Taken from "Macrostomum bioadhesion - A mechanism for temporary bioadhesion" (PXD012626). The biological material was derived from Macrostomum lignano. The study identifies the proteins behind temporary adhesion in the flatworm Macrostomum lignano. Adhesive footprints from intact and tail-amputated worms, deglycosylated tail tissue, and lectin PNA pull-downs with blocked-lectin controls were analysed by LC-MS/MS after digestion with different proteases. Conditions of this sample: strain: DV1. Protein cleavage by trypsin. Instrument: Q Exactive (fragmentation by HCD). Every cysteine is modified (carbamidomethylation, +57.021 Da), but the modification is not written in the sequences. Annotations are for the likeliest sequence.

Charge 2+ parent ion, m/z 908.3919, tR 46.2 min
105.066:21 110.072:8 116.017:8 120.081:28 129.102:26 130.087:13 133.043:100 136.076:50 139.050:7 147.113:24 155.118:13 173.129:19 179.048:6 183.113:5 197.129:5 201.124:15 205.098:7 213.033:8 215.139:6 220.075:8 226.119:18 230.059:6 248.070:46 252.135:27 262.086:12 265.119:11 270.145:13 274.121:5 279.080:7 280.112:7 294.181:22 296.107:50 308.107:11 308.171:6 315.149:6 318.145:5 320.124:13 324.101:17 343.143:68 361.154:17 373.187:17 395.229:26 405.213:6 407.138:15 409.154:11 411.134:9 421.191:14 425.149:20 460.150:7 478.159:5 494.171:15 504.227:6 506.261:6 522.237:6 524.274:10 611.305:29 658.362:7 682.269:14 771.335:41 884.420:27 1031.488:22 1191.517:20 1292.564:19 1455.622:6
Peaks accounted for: 133.043 immonium C(cam) | 343.143 b(3)-H2O | 296.107 int(CY-CO) | 136.076 immonium Y | 248.070 int(SC) | 771.335 y(6) | 611.305 y(5) | 120.081 immonium F | 884.420 y(7) | 129.102 y(1)-H2O | 395.229 y(3) | 147.113 y(1) | 294.181 y(2) | 1031.488 y(8) | 1191.517 y(9) | 425.149 int(CYT) | 1292.564 y(10) | 173.129 a(2) | 324.101 int(CY) | 361.154 b(3) | 201.124 b(2) | 407.138 int(CYT-H2O) | 421.191 int(CFL) | 130.087 y(1)-NH3 | 262.086 int(TC) | 265.119 int(YT) | 308.107 int(CF) | 409.154 int(TCF) | 524.274 y(4) | 411.134 int(SCY) | 220.075 int(SC-CO) | 280.112 int(CF-CO) | 522.237 int(TCFL) | 506.261 y(4)-H2O | 230.059 int(SC-H2O) | 1455.622 y(11) | 274.121 int(LC) | 183.113 b(2)-H2O | 478.159 int(CSET)
Proposed peptide: ISCYTCFLCSETFK, 0.99
Mods: only the fixed ones | Mass error: +0.8 ppm | Intensity explained: 77% | Bond coverage: 12 of 13 | Protein: UPAR/Ly6 domain-containing protein (A0A1I8JGU1) | Residues: 20-33 | Taxon: Macrostomum lignano | Observed mass: 1814.769 Da | Order not fixed by the main ion series: I1-S2